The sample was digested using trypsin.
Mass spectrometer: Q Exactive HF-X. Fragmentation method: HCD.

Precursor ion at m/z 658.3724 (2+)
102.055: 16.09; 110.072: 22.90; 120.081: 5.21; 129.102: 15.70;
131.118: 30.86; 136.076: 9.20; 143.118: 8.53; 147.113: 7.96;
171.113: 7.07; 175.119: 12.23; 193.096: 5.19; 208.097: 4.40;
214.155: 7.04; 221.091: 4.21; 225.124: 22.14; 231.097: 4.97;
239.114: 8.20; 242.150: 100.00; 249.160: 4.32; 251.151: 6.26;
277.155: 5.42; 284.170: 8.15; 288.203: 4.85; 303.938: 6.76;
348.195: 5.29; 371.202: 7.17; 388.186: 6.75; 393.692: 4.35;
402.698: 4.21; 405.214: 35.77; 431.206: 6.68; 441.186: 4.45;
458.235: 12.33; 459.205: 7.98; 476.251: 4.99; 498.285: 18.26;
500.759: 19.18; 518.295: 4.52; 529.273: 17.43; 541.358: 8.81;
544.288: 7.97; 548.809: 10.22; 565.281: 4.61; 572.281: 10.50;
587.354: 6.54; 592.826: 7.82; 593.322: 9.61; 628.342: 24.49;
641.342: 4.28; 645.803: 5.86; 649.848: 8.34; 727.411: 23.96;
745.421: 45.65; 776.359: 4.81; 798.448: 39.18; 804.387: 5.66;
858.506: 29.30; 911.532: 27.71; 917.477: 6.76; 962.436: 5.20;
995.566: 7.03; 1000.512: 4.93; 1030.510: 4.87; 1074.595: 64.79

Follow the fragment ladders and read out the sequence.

For precursor m/z 658.3724 and charge 2+: neutral mass 1314.730 Da.

Here is the y series, read from the C-terminus and starting from water plus a proton (19.018):
y1 147.113: +128.095 = K
y2 284.170: +137.057 = H
y3 371.202: +87.032 = S
y4 458.235: +87.033 = S
y5 529.273: +71.038 = A
y6 628.342: +99.069 = V
y7 727.411: +99.069 = V
y8 798.448: +71.037 = A
y9 911.532: +113.084 = L/I
y10 1074.595: +163.063 = Y
Intact peptide (MH+) less the final y ion: 241.14 = a gap that may be L/I + Q (this step gives no order)

b series | from N-terminus | start H+ (1.007):
b2 242.150: +241.143 = a gap that may be L/I + Q (this step gives no order)
b3 405.214: +163.064 = Y
b4 518.295: +113.081 = L/I
b? 858.506: +340.211 = an open gap

Sequence with mass gaps: <gap 241.143>YLAVVASSHK. Read L as L or I.

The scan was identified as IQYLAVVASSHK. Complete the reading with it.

IQ weighs 241.143, for the gap of 241.143.
Peptide mass: 1314.730 Da (calculated).

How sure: 99%
Fragment assignments: y1 147.113 | y2 284.170 | y3 371.202 | y4 458.235 | y5 529.273 | y6 628.342 | y7 727.411 | y8 798.448 | y9 911.532 | y10 1074.595 | b2 242.150 | b3 405.214 | b4 518.295 | b8 858.506 | y1-H2O 129.102 | y11-H2O(2+) 592.826 | y11-NH3(2+) 593.322 | b2-NH3 225.124 | b3-NH3 388.186 | a2 214.155 | internal AV-CO 143.118 | internal AV 171.113 | internal YL-CO 249.160 | internal YL 277.155 | internal YLA 348.195 | internal QYLA 476.251 | immonium H 110.072 | immonium Y 136.076